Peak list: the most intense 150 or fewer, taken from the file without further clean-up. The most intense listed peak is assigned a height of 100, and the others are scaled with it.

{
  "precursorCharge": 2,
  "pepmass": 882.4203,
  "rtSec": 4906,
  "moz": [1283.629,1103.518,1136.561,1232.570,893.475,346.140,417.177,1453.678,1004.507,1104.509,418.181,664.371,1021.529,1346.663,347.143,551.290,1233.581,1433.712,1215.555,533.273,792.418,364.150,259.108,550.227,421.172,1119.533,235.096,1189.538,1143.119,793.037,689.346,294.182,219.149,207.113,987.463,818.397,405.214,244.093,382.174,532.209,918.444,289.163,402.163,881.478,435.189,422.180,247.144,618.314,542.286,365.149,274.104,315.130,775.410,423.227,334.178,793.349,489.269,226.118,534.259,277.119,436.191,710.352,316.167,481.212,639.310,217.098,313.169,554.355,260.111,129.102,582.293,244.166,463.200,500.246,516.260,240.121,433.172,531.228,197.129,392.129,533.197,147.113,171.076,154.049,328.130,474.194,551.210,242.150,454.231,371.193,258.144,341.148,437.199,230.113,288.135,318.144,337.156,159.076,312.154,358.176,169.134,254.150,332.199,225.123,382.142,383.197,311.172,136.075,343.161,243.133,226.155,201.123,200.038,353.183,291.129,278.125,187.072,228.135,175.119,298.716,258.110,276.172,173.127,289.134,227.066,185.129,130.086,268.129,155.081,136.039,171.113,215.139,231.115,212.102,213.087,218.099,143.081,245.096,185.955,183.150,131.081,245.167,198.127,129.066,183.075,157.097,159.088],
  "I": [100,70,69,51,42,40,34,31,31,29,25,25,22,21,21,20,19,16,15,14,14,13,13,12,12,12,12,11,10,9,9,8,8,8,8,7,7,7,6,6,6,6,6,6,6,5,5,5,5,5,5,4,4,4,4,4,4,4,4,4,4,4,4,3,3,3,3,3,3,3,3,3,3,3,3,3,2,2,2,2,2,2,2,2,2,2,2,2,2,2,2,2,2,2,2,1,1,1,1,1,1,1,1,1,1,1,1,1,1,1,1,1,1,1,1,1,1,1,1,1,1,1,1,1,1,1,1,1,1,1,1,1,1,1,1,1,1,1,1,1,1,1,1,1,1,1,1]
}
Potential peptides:
  VFSM(+15.99)FDQTQIQEFK (high, 99%)
Elemental formula: C80H118N18O25S
Precursor mass error: +1.4 ppm
Bonds covered: 12 of 13
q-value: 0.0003
Species: Mus musculus
Termini: one end was not made by the enzyme
Residues whose order the peaks leave open: V1-F2
Peak identities:
mz,ion
129.102,y1-H2O
130.086,y1-NH3
147.113,y1
212.102,int(QT-H2O)
219.149,a2
230.113,int(QT)
231.115,int(QT) M+1
242.150,int(QI)
244.093,int(DQ)
245.096,int(DQ) M+1
247.144,b2
258.110,int(QE)
259.108,int(EF-H2O)
260.111,int(EF-H2O) M+1
276.172,y2-H2O
277.119,int(EF)
278.125,int(EF) M+1
294.182,y2
316.167,b3-H2O
334.178,b3
353.183,int(IQE-H2O)
371.193,int(IQE)
382.142,int(FSM(+15.99))
405.214,y3-H2O
423.227,y3
463.200,b4-H2O
481.212,b4
533.273,y4-H2O
534.259,y4-NH3
551.290,y4
664.371,y5
775.410,y6-NH3
792.418,y6
893.475,y7
1004.507,y8-NH3
1021.529,y8
1119.533,y9-NH3
1136.561,y9
1283.629,y10

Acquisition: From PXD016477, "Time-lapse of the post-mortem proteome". The analysed material came from Mus musculus. Sample details: strain: CBB6F1; material: mandible (dentary); genotype: wild type; treatment: post-mortem at 21 °C; time: 24 h post-mortem. Protein cleavage by trypsin. Mass spectrometer used: Q Exactive.